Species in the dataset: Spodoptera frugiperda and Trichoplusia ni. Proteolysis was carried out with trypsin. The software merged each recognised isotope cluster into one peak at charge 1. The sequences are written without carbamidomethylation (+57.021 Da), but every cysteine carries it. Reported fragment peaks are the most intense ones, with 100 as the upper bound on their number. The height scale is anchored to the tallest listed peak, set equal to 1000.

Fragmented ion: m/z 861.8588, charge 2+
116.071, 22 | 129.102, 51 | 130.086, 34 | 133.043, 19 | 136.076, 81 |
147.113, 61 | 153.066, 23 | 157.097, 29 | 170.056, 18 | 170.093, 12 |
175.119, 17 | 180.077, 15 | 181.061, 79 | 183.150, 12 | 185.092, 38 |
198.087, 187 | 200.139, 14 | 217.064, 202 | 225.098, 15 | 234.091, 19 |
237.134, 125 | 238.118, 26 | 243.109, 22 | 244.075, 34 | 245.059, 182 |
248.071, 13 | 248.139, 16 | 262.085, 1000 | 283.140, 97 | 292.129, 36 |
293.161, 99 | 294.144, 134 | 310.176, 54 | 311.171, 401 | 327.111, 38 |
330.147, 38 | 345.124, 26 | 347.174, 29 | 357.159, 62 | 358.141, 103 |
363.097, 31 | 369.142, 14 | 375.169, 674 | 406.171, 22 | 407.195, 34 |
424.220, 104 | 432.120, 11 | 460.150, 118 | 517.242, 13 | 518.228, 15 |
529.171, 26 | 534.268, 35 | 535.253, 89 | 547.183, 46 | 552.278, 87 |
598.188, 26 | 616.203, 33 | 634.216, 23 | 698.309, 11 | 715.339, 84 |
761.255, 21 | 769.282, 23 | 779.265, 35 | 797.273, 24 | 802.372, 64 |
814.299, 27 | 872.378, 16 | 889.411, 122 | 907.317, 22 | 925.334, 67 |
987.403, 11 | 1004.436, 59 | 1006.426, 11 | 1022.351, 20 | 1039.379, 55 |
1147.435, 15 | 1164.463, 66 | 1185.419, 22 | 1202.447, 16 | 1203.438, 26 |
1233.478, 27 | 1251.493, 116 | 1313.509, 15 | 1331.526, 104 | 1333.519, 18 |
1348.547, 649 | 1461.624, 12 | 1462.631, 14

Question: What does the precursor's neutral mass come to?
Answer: (m/z − 1.00728) × 2 = 1721.703 Da.

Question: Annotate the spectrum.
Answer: y1-H2O at 129.102; y1-NH3 at 130.086; imm. C(cam) at 133.043; imm. Y at 136.076; y1 at 147.113; internal PS-CO at 157.097; internal PS at 185.092; b2-CH4SO at 198.087; a2 at 234.091; internal QN at 243.109; b2-H2O at 244.075; b2-NH3 at 245.059; internal SC at 248.071; b2 at 262.085; internal YQ at 292.129; y2 at 310.176; b3-CH4SO at 311.171; internal PSC-H2O at 327.111; internal PSC at 345.124; a3 at 347.174; b3-H2O at 357.159; b3-NH3 at 358.141; internal SCD at 363.097; b3 at 375.169; internal YQN at 406.171; y3-NH3 at 407.195; y3 at 424.220; internal PSCD at 460.150; y4-H2O at 534.268; y4-NH3 at 535.253; internal PSCDS at 547.183; y4 at 552.278; internal PSCDSS at 634.216; y5-NH3 at 698.309; y5 at 715.339; y6 at 802.372; y7-NH3 at 872.378; y7 at 889.411; y8-NH3 at 987.403; y8 at 1004.436; y9-NH3 at 1147.435; y9 at 1164.463; y10-H2O at 1233.478; y10 at 1251.493; y11-NH3 at 1331.526; y11 at 1348.547; y12 at 1461.624; y12 M+1 at 1462.631

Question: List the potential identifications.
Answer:
* M(ox)NLPSCDSSYQNYK, 99%

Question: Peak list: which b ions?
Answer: b2 and b3.

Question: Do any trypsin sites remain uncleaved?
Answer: No, none.

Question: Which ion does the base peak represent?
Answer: The ion b2 accounts for m/z 262.085: the first 2 residues (MN), charge 1+.